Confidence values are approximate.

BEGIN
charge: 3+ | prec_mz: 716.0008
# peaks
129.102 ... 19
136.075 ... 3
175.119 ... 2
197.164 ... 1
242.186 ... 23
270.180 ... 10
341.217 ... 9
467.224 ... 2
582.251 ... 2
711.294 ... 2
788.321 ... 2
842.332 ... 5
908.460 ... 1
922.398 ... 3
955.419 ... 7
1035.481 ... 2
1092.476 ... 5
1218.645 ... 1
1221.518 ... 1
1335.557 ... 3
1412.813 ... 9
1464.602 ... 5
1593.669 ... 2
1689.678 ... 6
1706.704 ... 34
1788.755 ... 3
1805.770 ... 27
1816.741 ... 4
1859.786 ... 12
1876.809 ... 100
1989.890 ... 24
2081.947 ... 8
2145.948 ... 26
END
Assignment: (cam)-VLAVNQENEHLMEDYER (0.85)
Mass error: +0.4 ppm
Intensity explained: 84%
Backbone bonds with an ion: 14 of 16
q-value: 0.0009
Source protein: Alpha-actinin-4 (Actn4, P57780)
Protein's organism: Mus musculus
Residues the ladder does not order: N5-Q6, Y15-E16
Explained peaks: {"y1": 175.119, "y3": 467.224, "y4": 582.251, "y5": 711.294, "y6": 842.332, "y7": 955.419, "y8": 1092.476, "y9": 1221.518, "y10": 1335.557, "y11": 1464.602, "y13": 1706.704, "y14": 1805.770, "y15": 1876.809, "y16": 1989.890, "b2": 270.180, "b3": 341.217, "y12-NH3++": 788.321, "y13-NH3": 1689.678, "y14-NH3": 1788.755, "y15-NH3": 1859.786, "a1": 129.102, "a2": 242.186, "imm Y": 136.075}

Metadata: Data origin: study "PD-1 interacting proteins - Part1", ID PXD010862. The sample under study is from Mus musculus. Sample conditions: material: CD4+ effector T cells; extract: Strep-Tactin affinity purification of PD-1 complexes. Digestion enzyme: trypsin. The mass spectrometer was Orbitrap Fusion Lumos. These are deconvoluted peaks, so an ion of higher charge, the precursor included, can appear at its 1+ m/z.